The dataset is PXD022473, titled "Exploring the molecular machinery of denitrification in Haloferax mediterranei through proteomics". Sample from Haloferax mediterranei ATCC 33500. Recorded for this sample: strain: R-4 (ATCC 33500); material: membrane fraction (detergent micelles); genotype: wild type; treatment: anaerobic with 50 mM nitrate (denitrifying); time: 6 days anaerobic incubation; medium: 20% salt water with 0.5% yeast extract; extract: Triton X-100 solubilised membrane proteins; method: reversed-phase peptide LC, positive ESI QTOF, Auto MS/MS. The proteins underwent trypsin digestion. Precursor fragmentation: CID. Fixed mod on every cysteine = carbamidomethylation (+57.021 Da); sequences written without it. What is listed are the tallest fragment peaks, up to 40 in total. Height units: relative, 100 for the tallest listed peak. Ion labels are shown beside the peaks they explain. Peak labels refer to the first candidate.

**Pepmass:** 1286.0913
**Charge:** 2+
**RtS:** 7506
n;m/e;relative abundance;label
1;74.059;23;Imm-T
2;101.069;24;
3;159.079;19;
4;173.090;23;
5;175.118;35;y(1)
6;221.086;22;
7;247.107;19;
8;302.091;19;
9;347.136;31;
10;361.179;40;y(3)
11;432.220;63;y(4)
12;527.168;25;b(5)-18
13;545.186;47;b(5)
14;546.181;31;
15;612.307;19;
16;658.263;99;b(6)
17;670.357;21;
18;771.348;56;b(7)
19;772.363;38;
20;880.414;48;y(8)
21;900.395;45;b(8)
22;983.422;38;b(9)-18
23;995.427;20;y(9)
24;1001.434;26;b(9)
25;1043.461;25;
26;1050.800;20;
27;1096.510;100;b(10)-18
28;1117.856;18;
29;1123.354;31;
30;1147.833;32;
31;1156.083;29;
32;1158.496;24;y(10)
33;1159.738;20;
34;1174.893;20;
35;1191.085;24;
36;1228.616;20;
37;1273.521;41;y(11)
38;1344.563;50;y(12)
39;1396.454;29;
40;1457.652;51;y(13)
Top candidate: (carb)-AEDADLLETILADYDGYEVAGER - probable, 85%
Modified residues: carbamylation on the N-terminus
Molecular formula: C110H167N27O44
Precursor error: +0.8 ppm
Matched intensity: 61%
Cleavages seen: 14 of 22
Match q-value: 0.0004
Protein match: A-type ATP synthase subunit E (atpE, I3R1C8)
Position in protein: 128-150
Species: Haloferax mediterranei
Order not fixed by the main ion series: A1-D5, G16-V19, G21-E22